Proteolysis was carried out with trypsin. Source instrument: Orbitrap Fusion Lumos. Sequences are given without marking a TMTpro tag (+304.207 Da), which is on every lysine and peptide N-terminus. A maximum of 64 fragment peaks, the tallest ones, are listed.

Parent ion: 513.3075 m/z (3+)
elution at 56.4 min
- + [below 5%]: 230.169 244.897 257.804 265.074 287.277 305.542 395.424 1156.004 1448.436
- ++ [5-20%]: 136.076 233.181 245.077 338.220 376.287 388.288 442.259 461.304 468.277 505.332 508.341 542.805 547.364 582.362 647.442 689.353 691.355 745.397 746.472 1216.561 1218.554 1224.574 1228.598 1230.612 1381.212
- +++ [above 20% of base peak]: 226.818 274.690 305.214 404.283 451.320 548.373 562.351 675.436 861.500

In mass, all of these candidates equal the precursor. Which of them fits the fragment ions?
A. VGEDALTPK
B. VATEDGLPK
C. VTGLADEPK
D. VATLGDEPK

C, which is VTGLADEPK. b and y ions matched in the spectrum: 5 for A, 4 for B, 9 for C and 6 for D.

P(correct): 99%
Fragment matches: 245.077 -> int DE | 274.690 -> y2++ | 305.214 -> cleaved tag | 376.287 -> a1 | 404.283 -> b1 | 451.320 -> y1 | 505.332 -> b2 | 548.373 -> y2 | 562.351 -> b3 | 647.442 -> a4 | 675.436 -> b4 | 746.472 -> b5 | 861.500 -> b6